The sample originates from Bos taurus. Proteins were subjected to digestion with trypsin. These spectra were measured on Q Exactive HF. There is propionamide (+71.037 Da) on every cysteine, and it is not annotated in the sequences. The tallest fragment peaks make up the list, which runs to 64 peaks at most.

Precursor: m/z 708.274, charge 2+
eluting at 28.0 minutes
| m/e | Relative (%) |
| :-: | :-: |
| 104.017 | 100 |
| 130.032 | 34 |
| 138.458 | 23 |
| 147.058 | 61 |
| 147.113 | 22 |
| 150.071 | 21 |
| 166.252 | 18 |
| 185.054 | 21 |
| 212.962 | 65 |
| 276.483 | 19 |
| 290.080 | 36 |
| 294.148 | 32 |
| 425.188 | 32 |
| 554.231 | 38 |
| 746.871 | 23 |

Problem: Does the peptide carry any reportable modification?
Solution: Yes, modified as follows: oxidation on M10.

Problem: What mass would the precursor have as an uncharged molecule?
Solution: 1414.533 Da, i.e. (m/z − 1.00728) × 2.

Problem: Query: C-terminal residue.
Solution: K = lysine.

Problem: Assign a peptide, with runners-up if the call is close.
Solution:
- CDNGNCIEMM(+15.99)K	90%
- CDNGNCIEM(+15.99)MK	10%
The doubt is over which residue is modified.

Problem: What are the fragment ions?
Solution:
147.058	a1
147.113	y1
290.080	b2
294.148	y2
425.188	y3
554.231	y4

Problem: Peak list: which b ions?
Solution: b2.